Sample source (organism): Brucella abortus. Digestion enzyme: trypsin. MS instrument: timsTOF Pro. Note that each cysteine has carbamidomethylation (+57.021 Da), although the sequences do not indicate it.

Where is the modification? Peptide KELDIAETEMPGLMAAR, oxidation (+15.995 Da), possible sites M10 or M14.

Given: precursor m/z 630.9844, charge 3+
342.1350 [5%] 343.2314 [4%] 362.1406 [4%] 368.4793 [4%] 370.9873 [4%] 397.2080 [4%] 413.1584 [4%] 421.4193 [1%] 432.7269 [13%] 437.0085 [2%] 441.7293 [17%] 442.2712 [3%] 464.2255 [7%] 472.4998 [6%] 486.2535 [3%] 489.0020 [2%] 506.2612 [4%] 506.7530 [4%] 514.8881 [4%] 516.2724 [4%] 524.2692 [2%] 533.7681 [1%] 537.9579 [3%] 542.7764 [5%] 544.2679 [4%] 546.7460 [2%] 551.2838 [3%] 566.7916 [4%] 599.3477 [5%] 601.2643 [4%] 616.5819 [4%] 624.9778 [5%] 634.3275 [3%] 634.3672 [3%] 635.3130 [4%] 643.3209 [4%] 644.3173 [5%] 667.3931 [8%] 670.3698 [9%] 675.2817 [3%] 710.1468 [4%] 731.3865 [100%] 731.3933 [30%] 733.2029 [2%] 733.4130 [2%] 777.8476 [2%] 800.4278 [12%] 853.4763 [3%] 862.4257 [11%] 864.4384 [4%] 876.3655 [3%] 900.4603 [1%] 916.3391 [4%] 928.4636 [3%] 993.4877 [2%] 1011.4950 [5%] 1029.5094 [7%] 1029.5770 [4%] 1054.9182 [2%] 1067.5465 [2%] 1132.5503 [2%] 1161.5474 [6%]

When tested against y4 at 464.2255, y6 at 634.3275 and y7 at 731.3865, the placement at M14 holds and the placement at M10 does not. The site is M14: KELDIAETEMPGLM[Oxidation]AAR.

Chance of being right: 99%
Ions assigned: {"343.2314": "a3", "441.7293": "b8-H2O^2+", "464.2255": "y4", "486.2535": "b4", "506.2612": "b9-H2O^2+", "506.7530": "b9-NH3^2+", "599.3477": "b5", "624.9778": "prec-H2O^3+", "634.3275": "y6", "670.3698": "b6", "731.3865": "y7", "862.4257": "y8", "900.4603": "b8", "1011.4950": "b9-H2O", "1029.5094": "b9"}